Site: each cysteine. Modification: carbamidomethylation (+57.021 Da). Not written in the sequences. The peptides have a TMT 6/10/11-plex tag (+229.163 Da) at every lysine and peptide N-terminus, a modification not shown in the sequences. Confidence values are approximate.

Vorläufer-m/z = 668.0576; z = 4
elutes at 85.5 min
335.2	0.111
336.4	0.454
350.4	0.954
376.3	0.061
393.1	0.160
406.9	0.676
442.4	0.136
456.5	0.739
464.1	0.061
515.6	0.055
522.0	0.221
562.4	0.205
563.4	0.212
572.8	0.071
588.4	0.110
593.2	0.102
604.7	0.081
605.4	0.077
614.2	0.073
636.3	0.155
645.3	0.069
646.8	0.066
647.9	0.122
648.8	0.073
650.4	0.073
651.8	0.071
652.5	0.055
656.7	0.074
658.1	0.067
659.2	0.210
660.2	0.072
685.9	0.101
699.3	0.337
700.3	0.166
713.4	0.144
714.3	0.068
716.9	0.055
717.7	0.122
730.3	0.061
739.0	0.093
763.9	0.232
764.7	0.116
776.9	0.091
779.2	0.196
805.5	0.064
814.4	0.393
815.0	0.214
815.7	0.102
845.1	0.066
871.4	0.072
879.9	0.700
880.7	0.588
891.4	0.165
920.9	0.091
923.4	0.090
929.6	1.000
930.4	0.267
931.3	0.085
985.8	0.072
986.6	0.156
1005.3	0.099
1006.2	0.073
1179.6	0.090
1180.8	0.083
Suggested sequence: QFGHIVMTTSYGICDHEECR
Probability correct: 99%
Formula: C110[13C]4H174N31[15N]O36S3
Calculated mass: 2668.2035 Da
Mass error: -0.8 ppm
Intensity explained: 58%
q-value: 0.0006
Source protein: 40S ribosomal protein S15a (PAPYR_7489, A0ABQ8UJZ8)
Protein positions: 98-117
Residues whose order the peaks leave open: Q1-G3, S10-Y11, C19-R20
Identified fragments: y15(2+) (929.6); b4(2+) (350.4); b6(2+) (456.5); y14(2+) (879.9); b5(2+) (406.9); y13(2+) (814.4); b4 (699.3); y12(2+) (763.9); b7(2+) (522.0); b3 (562.4); b18(3+) (779.2); b4 isotope (700.3); y11(2+) (713.4); y2 (335.2); y9(2+) (588.4); y4 (593.2); y7 (1005.3); b11-H2O(2+) (739.0); b12(2+) (776.9); y7 isotope (1006.2); y16(2+) (985.8); y6 (845.1); y13-H2O(2+) (805.5); y3 (464.1); y5 (730.3)

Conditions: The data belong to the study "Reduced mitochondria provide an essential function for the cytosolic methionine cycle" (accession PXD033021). The sample was sourced from Paratrimastix pyriformis. Conditions of this sample: material: cells; tmt channels: differential centrifugation subcellular fractions (LOPIT). Digestion protease: trypsin. Data were collected with CID fragmentation on Orbitrap Fusion. Fragment masses are of low resolution, good to about 0.5 m/z.